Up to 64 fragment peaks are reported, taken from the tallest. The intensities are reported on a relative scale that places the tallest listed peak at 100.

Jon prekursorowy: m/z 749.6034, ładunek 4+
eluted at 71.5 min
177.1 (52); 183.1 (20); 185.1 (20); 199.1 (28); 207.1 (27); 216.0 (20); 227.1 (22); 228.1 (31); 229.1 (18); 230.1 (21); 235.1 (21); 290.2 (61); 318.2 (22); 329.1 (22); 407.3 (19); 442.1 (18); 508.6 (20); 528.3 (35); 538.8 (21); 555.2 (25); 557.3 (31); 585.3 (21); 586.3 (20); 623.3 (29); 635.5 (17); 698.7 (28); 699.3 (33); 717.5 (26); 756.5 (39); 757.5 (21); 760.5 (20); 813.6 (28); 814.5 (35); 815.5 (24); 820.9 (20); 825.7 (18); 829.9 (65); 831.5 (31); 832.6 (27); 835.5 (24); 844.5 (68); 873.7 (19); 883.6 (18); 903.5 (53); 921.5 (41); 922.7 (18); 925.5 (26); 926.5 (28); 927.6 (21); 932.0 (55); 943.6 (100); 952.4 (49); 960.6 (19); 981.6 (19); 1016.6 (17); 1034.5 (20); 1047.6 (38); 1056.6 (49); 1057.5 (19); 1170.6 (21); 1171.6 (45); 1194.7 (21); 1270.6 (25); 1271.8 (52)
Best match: [+57.0215]-FISDKDASIVGFFDDSFSEAHSEFLK (confidence 0.60)
Precursor neutral mass: 2994.384 Da
Interpreted peaks: a(1) at 177.1, a(2) at 290.2, b(2) at 318.2, y(3) at 407.3, y(5) at 623.3, y(13)^2 at 756.5, y(6) at 760.5, y(14)^2 at 829.9, y(7) at 831.5, y(15)^2 at 903.5, b(8) at 921.5, b(8) iso1 at 922.7, y(16)^2 at 932.0, y(8) at 960.6, y(17)^2 at 981.6, b(9)-18 at 1016.6, b(9) at 1034.5, y(9) at 1047.6, y(10) at 1194.7

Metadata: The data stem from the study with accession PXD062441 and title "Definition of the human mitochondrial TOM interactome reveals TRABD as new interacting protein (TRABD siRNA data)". The sample was obtained from Homo sapiens. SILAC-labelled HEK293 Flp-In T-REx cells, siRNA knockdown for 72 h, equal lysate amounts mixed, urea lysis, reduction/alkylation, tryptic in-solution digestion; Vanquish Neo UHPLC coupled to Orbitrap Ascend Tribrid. Experimental condition: strain: HEK293 Flp-In T-REx; material: whole cell lysate; medium: SILAC DMEM high glucose with 10% dialyzed FBS; time: 72 h after siRNA transfection; silac mix: TRABD siRNA versus non-targeting siRNA. For digestion, trypsin was used. Spectra were acquired by HCD fragmentation; the instrument was Orbitrap Ascend. Expect fragment mass errors of up to 0.5 m/z.